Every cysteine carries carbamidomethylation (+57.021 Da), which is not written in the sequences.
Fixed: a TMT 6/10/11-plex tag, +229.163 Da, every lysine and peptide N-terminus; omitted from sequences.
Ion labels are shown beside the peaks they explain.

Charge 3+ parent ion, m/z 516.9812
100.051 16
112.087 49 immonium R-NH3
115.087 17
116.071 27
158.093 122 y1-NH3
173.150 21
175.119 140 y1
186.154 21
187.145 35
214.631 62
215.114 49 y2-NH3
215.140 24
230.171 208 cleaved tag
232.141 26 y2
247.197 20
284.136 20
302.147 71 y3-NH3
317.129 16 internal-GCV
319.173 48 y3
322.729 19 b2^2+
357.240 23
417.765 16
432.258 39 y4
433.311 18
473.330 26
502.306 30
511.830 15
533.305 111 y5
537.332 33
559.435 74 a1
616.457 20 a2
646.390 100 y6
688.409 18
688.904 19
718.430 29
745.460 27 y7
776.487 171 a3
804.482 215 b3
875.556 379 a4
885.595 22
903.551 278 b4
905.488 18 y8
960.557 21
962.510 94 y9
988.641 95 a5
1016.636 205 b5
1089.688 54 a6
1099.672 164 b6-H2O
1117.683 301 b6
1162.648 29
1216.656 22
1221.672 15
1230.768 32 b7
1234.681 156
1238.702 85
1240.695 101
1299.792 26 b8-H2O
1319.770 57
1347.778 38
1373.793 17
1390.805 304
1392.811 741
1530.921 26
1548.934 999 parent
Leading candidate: KGCVITISGR 99%
Calculated mass: 1547.9223 Da
Error: -0.4 ppm
Intensity explained: 66%
Order not shown by the fragments: none

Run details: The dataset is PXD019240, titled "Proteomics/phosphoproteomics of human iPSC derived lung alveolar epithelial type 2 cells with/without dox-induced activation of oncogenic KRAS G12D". The sample under study is from Homo sapiens. Experimental condition: strain: iPSC line with NKX2-1 GFP and SFTPC tdTomato reporters; material: iPSC-derived alveolar epithelial type 2 cells; genotype: doxycycline-inducible KRAS G12D in AAVS1; extract: whole proteome; tmt mix: doxycycline vs vehicle. The digest was prepared with trypsin. Run on Q Exactive HF-X. Processing: isotope clusters collapsed and converted to charge 1; other peaks left as measured.